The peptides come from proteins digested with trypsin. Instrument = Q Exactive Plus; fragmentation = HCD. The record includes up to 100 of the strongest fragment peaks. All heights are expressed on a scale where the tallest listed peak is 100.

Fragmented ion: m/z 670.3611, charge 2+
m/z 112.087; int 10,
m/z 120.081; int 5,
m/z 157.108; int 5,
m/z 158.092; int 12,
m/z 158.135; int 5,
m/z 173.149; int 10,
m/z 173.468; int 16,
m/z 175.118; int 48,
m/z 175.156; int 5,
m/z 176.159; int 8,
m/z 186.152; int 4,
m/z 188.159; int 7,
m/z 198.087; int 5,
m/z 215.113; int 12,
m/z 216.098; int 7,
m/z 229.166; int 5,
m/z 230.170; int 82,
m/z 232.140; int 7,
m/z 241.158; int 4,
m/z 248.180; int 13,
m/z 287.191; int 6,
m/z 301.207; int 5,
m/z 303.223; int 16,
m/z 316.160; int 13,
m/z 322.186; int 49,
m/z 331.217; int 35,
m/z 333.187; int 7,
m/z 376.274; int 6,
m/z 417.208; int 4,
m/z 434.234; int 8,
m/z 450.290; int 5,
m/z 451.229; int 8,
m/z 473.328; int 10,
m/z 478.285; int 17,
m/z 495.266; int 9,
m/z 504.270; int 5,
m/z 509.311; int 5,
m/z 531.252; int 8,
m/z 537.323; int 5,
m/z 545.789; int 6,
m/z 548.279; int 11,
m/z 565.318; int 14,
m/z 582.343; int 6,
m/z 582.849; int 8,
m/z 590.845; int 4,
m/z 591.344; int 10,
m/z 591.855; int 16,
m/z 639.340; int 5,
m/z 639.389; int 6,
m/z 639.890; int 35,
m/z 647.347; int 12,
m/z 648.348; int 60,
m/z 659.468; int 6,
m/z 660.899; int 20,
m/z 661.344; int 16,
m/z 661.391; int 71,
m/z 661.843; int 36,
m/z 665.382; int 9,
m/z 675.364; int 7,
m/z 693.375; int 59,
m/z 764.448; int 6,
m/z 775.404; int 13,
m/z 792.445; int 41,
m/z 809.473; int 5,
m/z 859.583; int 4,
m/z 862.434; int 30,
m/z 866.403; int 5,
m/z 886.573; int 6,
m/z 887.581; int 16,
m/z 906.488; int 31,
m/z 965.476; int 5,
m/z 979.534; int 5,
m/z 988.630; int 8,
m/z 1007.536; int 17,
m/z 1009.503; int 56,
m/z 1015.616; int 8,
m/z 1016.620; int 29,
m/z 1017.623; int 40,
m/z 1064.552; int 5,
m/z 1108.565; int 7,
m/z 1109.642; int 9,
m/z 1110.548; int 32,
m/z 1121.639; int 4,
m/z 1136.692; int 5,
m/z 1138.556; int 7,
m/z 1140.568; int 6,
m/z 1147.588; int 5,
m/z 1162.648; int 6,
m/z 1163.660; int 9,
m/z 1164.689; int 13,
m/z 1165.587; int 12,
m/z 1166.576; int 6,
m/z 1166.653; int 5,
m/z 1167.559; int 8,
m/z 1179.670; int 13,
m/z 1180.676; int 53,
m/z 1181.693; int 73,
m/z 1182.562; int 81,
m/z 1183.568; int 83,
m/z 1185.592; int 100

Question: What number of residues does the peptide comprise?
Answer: 10 residues.

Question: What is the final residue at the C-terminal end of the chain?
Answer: R (arginine).

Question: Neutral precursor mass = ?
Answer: A neutral mass of 1338.708 Da follows from (m/z − 1.00728) × 2.

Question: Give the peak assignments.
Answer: 175.118 [y1], 232.140 [y2], 333.187 [y3], 434.234 [y4], 548.279 [y5], 647.347 [y6], 775.404 [y7], 862.434 [y8], 1009.503 [y9], 331.217 [b1], 478.285 [b2], 565.318 [b3], 693.375 [b4], 792.445 [b5], 906.488 [b6], 1007.536 [b7], 157.108 [y1-H2O], 158.092 [y1-NH3], 215.113 [y2-NH3], 316.160 [y3-NH3], 417.208 [y4-NH3], 531.252 [y5-NH3], 675.364 [b4-H2O], 1147.588 [b9-H2O], 303.223 [a1], 450.290 [a2], 537.323 [a3], 665.382 [a4], 764.448 [a5], 979.534 [a7], 661.843 [precursor-NH3(2+)], 112.087 [Imm-R-NH3], 120.081 [Imm-F], 230.170 [tag ion]

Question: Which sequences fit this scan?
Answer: [TMT6plex]-TFSQVNTTGR [0.99]

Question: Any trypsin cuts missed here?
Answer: Zero missed sites.

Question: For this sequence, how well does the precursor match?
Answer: The calculated value is m/z 670.3620, and the resulting error is -1.4 ppm.

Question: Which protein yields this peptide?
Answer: Putative mitochondrial fusion protein (CTHT_0025000, G0S5P5, Chaetomium thermophilum), residues 34 to 43.

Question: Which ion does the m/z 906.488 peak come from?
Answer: What appears at m/z 906.488 is b6, namely the first 6 residues (TFSQVN), charge 1+.